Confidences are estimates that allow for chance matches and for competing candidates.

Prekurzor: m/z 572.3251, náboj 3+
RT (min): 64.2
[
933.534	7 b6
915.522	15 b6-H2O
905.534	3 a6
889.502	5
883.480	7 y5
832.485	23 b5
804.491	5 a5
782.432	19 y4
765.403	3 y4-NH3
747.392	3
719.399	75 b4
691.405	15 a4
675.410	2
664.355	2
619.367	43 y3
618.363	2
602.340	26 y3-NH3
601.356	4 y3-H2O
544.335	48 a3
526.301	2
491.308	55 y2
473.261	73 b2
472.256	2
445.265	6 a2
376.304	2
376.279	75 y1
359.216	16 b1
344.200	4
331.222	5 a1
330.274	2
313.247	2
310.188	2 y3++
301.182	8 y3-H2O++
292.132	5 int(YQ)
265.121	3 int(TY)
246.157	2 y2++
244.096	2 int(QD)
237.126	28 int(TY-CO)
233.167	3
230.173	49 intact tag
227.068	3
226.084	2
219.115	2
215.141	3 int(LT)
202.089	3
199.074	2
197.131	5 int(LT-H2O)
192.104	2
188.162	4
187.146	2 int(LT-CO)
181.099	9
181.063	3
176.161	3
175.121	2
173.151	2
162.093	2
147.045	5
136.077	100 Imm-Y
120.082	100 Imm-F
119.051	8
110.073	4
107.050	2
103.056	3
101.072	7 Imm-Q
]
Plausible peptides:
1) [TMT6plex]-ENVFLTYQDK[TMT6plex] (prob. 0.99)
Mods: a TMT 6/10/11-plex tag on the N-terminus and a TMT 6/10/11-plex tag on K10
Chemical formula: C73[13C]8H125N15[15N]2O23
Bond coverage: 8 of 9
Source protein: V-set and immunoglobulin domain-containing protein 8 (Vsig8, Q6P3A4)
Position in protein: 73-82
Precursor neutral mass: 1713.953 Da
Residues the ladder does not order: V3-F4

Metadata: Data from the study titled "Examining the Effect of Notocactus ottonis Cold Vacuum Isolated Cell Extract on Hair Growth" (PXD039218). Proteolytic enzyme: trypsin. MS instrument: Q Exactive | fragmentation: HCD.